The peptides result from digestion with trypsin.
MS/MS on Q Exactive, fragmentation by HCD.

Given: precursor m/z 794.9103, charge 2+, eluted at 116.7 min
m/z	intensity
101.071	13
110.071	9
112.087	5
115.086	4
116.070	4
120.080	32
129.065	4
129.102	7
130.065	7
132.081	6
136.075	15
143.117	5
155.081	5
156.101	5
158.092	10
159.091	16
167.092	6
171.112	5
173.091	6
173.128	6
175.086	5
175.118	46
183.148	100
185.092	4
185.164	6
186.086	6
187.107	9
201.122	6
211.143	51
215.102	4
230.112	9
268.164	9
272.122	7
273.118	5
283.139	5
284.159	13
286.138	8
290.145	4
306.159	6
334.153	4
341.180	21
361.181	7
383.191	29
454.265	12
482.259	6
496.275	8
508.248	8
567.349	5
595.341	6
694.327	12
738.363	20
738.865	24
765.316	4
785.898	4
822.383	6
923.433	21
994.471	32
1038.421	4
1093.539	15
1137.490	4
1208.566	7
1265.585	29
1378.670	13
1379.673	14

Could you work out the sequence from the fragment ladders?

The precursor at m/z 794.9103, charge 2+, has a neutral mass of 1587.806 Da.

Take water plus a proton (19.018) as the start and read the y series from the C-terminus:
y1 175.118: +156.100 = R
y2 290.145: +115.027 = D
y3 361.181: +71.036 = A
y4 508.248: +147.067 = F
y5 694.327: +186.079 = W
y6 822.383: +128.056 = Q
y7 923.433: +101.050 = T
y8 994.471: +71.038 = A
y9 1093.539: +99.068 = V
y10 1208.566: +115.027 = D
y11 1265.585: +57.019 = G
y12 1378.670: +113.085 = L/I
Step from the final y ion to the whole peptide (MH+): 210.14 = a gap, perhaps L/I + P

b series, read from the N-terminus, beginning at a proton (1.007):
b2 211.143: +210.136 = a gap, perhaps L/I + P
b? 496.275: +285.132 = a gap, perhaps E + R, or V + W
b? 595.341: +99.066 = V

Result: <210.136>LGDVATQWFADR, incomplete where a mass is shown. Each L may be isoleucine.

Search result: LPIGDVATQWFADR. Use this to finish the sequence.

LP weighs 210.137, for the gap of 210.136.
Peptide mass: 1587.805 Da (calculated).

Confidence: firm, 99%
Assigned peaks:
y1	175.118
y2	290.145
y3	361.181
y4	508.248
y5	694.327
y6	822.383
y7	923.433
y8	994.471
y9	1093.539
y10	1208.566
y11	1265.585
y12	1378.670
y13²⁺	738.363
b2	211.143
b5	496.275
b6	595.341
y1-NH3	158.092
y2-NH3	273.118
a2	183.148
a6	567.349
precursor-H2O²⁺	785.898
internal IG-CO	143.117
internal AT-H2O	155.081
internal IG	171.112
internal AT	173.091
internal DV-CO	187.107
internal DV	215.102
internal TQ	230.112
internal PIG	268.164
internal GDV	272.122
internal IGD	286.138
internal WF-CO	306.159
internal WF	334.153
internal PIGD	383.191
internal PIGDV	482.259
Imm-Q	101.071
Imm-R-NH3	112.087
Imm-F	120.080
Imm-W	159.091
y13²⁺ iso1	738.865
y12 iso1	1379.673